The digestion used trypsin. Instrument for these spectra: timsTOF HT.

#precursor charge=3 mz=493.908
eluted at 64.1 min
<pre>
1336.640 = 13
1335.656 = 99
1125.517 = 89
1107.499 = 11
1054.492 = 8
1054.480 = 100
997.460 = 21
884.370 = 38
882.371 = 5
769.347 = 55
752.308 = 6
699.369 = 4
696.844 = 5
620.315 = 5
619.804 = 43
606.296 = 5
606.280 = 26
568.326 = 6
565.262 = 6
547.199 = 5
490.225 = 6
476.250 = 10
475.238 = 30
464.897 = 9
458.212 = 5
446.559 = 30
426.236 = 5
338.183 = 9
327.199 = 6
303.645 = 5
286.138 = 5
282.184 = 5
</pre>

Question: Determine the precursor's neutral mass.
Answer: Result 1478.702 Da; calc: (m/z − 1.00728) × 3.

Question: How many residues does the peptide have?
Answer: 13 residues.

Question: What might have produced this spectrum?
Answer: SGPLAGLDYMHYR [secure, 99%]

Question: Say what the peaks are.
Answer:
m/z 338.183: y2
m/z 475.238: y3
m/z 606.280: y4
m/z 303.645: y4²⁺
m/z 769.347: y5
m/z 884.370: y6
m/z 997.460: y7
m/z 1054.480: y8
m/z 1125.517: y9
m/z 619.804: y10²⁺
m/z 1335.656: y11
m/z 696.844: y12²⁺
m/z 464.897: y12³⁺
m/z 426.236: b5
m/z 458.212: y3-NH3
m/z 490.225: y7-H2O²⁺
m/z 1107.499: y9-H2O
m/z 282.184: int(PLA)
m/z 286.138: int(GLD)
m/z 547.199: int(DYMH)